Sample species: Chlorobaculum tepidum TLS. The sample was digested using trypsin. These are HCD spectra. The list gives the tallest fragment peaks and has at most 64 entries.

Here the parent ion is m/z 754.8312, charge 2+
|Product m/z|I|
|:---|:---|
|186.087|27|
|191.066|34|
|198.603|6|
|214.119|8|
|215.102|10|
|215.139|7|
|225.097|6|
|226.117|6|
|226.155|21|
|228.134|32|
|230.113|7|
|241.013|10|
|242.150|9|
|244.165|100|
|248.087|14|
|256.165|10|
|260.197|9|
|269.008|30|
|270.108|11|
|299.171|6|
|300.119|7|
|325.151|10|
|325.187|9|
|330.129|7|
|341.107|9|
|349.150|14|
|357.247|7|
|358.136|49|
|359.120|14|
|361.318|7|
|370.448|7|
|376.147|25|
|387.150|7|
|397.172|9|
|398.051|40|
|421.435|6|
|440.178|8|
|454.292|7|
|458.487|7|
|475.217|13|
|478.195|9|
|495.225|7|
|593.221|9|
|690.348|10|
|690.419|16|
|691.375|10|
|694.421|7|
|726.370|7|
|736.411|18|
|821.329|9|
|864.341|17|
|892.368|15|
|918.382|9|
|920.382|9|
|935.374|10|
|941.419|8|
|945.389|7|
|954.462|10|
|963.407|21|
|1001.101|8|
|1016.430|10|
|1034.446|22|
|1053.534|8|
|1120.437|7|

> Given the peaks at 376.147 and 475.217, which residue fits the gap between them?
gap=99.070; residue=valine (V); residue mass=99.068

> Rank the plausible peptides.
VDYGQEEAAAVQGGD (99%)

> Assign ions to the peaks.
* 191.066 = y2
* 214.119 = internal AAA
* 215.102 = b2
* 242.150 = internal AAV
* 248.087 = y3
* 299.171 = internal AVQ
* 330.129 = internal EEA
* 349.150 = internal YGQ
* 358.136 = y4-18
* 359.120 = y4-17
* 376.147 = y4
* 387.150 = internal QEE
* 475.217 = y5
* 478.195 = internal YGQE
* 821.329 = b7
* 892.368 = b8
* 945.389 = b9-18
* 963.407 = b9
* 1016.430 = b10-18
* 1034.446 = b10